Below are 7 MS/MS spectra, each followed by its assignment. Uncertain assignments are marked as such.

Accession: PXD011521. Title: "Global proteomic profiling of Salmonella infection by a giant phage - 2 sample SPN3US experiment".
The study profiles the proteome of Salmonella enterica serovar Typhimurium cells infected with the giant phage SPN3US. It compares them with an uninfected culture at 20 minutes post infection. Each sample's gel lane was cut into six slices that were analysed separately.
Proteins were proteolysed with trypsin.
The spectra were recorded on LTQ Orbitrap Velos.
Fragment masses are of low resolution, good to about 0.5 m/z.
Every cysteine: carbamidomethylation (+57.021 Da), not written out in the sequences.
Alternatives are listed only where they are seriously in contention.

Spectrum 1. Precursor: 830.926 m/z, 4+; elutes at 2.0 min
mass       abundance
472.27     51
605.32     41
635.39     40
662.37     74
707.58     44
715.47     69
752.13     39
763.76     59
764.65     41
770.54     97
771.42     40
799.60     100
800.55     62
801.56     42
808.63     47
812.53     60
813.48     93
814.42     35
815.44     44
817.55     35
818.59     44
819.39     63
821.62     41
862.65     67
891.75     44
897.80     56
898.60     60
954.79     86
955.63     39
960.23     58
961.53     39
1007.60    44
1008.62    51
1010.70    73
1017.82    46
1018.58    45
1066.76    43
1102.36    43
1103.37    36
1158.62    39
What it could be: {"QVDDLEELDIGIQAIAAIPVGAAGEGIGESDVR": "low", "QVDDLEELDLGIQAIAAIPVGAAGEGIGESDVR": "very low"}
Fragment annotation, taking the likeliest candidate:
605.32,y5
662.37,y6
961.53,y9
763.76,y16(2+)
799.60,y17(2+)
891.75,y19(2+)
862.65,b16(2+)
954.79,b18(2+)

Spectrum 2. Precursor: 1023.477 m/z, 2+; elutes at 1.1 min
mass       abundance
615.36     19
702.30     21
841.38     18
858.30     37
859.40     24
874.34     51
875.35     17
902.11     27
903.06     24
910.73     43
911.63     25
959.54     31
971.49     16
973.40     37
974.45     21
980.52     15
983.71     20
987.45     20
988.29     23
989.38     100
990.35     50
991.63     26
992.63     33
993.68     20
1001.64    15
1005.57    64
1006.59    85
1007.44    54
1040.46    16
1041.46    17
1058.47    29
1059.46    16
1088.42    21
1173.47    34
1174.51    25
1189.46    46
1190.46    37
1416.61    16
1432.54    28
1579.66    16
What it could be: {"LIQLM[Oxidation]EETVDGDYQTFK": "fairly high"}
Mods: oxidation on M5; Formula: C90H140N20O32S; Monoisotopic mass: 2044.9663 Da
Fragment annotation:
858.30,y7
973.40,y8
1173.47,y10
910.73,y15(2+)
615.36,b5
841.38,y7-NH3
859.40,y7 iso1
1174.51,y10 iso1

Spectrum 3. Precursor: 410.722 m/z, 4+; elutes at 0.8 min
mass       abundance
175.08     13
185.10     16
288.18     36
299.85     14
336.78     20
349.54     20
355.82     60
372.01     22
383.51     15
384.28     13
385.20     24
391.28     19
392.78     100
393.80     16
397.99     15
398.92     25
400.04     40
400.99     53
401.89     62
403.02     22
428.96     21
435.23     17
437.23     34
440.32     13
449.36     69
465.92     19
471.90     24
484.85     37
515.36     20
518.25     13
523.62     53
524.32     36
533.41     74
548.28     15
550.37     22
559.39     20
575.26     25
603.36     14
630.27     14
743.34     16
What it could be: {"LLQYGPALSSHTPAGK": "high"}
Mods: none; Formula: C74H118N20O22; Monoisotopic mass: 1638.8730 Da
Fragment annotation:
392.78,y8(2+)
449.36,y9(2+)
484.85,y10(2+)
533.41,y11(2+)
355.82,y11(3+)
518.25,b4
575.26,b5
743.34,b7
428.96,b8(2+)

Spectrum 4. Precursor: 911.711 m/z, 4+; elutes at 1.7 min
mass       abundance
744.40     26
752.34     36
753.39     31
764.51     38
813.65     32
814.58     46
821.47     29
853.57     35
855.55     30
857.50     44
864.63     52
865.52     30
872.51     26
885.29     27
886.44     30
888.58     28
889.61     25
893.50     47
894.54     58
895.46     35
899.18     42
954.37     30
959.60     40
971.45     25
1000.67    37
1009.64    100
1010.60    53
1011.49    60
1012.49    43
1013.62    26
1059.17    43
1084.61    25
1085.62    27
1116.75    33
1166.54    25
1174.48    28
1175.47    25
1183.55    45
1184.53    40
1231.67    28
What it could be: {"ITTDNAQINLVTQDVTSNDLVTLYGTTFNSSGLK": "fairly high"}
Mods: none; Formula: C157H255N41O58; Monoisotopic mass: 3642.8265 Da
Fragment annotation:
752.34,y7
853.57,y8
954.37,y9
1011.49,y10
1174.48,y11
1009.64,y19(2+)
1059.17,y20(2+)
1116.75,y21(2+)
744.40,b7
857.50,b8
971.45,b9
1084.61,b10
1183.55,b11
1166.54,b11-NH3
1012.49,y10 iso1
1175.47,y11 iso1
1184.53,b11 iso1

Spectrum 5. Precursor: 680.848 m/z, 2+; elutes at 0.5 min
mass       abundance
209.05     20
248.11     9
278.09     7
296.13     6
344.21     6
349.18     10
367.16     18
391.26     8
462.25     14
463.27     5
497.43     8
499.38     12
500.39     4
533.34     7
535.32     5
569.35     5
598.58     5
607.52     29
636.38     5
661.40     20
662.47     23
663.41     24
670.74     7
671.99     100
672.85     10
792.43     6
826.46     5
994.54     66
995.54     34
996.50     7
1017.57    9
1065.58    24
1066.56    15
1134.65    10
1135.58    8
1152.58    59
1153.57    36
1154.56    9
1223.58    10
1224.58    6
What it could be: {"HASAPATRPQPVE": "high"}
Mods: none; Formula: C58H93N19O19; Monoisotopic mass: 1359.6895 Da
Fragment annotation:
344.21,y3
569.35,y5
826.46,y7
994.54,y9
1065.58,y10
533.34,y10(2+)
1152.58,y11
1223.58,y12
209.05,b2
296.13,b3
367.16,b4
535.32,b6
636.38,b7
792.43,b8
1017.57,b10
607.52,b12(2+)
1134.65,y11-H2O
278.09,b3-H2O
349.18,b4-H2O
671.99,parent-H2O(2+)
995.54,y9 iso1
1066.56,y10 iso1
1153.57,y11 iso1
1224.58,y12 iso1

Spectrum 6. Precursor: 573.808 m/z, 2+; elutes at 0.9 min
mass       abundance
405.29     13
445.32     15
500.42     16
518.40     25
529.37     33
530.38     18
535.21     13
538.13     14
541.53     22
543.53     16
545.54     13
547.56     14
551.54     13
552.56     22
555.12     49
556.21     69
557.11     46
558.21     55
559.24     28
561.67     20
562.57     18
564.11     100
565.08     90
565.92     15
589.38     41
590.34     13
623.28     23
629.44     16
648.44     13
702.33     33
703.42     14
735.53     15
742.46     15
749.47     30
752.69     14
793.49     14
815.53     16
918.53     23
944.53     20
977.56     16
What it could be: {"MAELLALEEK": "high"}
Mods: none; Formula: C50H87N11O17S; Monoisotopic mass: 1145.6002 Da
Fragment annotation:
405.29,y3
518.40,y4
589.38,y5
702.33,y6
815.53,y7
944.53,y8
445.32,b4
558.21,b5
629.44,b6
742.46,b7
590.34,y5 iso1
703.42,y6 iso1

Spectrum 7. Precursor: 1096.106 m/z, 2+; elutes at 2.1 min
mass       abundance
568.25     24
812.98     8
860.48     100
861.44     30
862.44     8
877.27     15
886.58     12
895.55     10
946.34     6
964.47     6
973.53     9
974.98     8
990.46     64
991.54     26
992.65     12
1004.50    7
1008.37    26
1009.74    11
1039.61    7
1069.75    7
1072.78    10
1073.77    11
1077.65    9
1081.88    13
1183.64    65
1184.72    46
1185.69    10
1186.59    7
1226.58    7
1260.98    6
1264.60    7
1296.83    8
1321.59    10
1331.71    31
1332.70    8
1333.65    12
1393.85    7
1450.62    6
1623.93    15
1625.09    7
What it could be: {"[Gln->pyro-Glu]-QPLVFPETLPLLPALEQFR": "fairly high"}
Mods: cyclisation to pyroglutamate on the N-terminus; Formula: C106H163N23O27; Monoisotopic mass: 2190.2089 Da
Fragment annotation:
860.48,y7
973.53,y8
1183.64,y10
1296.83,y11
1623.93,y14
568.25,b5
895.55,b8
1008.37,b9
1331.71,b12
990.46,b9-H2O
1077.65,a10
877.27,b8-H2O or y15-H2O(2+)
861.44,y7 iso1
991.54,b9-H2O iso1
1184.72,y10 iso1
1332.70,b12 iso1
1625.09,y14 iso1